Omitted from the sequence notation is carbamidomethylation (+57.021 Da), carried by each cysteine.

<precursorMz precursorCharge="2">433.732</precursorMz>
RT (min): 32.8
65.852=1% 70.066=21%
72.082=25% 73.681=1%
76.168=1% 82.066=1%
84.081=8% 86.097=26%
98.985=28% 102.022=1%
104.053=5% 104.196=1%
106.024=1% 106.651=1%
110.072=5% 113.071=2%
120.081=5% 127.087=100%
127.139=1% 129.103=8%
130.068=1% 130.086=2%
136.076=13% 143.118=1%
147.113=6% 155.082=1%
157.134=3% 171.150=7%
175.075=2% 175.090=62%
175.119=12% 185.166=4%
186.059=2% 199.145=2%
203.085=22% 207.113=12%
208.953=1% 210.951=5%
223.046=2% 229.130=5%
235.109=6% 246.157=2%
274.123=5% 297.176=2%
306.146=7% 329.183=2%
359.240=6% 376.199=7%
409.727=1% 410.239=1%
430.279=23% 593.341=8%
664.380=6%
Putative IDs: {"AMAYAIAR": "confident, 99%"}
Mods: none; Formula: C38H63N11O10S; Cleavages seen: 6 of 7; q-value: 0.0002
Fragment matches: a2+ at 175.090, imm L/I at 86.097, y4+ at 430.279, b2+ at 203.085, imm Y at 136.076, y1+ at 175.119, int(AY-CO) at 207.113, y5+ at 593.341, int(AYA) at 306.146, y6+ at 664.380, y3+ at 359.240, int(AY) at 235.109, b3+ at 274.123, imm M at 104.053, y2-NH3+ at 229.130, y2+ at 246.157, y5++ at 297.176

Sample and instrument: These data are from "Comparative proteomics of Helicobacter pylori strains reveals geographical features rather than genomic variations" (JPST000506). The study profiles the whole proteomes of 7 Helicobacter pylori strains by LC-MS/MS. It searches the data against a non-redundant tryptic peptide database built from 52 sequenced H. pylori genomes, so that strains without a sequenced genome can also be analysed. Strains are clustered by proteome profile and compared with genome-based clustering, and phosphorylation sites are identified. Conditions of this sample: organism: Helicobacter pylori. For digestion, trypsin was used.